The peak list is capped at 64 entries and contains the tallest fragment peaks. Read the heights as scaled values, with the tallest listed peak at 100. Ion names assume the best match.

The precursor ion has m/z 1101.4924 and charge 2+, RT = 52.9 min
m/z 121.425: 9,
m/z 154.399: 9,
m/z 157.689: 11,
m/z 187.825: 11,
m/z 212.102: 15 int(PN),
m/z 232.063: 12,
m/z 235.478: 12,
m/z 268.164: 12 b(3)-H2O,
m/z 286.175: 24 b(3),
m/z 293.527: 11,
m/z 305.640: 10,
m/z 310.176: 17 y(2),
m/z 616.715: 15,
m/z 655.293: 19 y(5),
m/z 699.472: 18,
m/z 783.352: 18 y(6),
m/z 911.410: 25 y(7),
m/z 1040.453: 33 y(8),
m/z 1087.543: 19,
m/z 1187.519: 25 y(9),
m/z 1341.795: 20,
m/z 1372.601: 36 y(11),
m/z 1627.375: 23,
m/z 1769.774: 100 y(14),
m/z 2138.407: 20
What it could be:
* VVSM(+15.99)PNWNAFEQQSEEYK [near certain]
Modified residues: oxidation on M4 | Calculated monoisotopic mass: 2200.9735 Da | Mass error: -1.5 ppm | Intensity explained: 62% | Bond coverage: 9 of 17 | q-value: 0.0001 | Observed mass: 2200.970 Da

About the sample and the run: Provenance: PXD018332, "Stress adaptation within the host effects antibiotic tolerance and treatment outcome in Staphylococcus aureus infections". Sample from Staphylococcus aureus. Conditions of this sample: extract: insoluble protein fraction, trypsin digest. Protease used: trypsin. Instrument of acquisition: Q Exactive.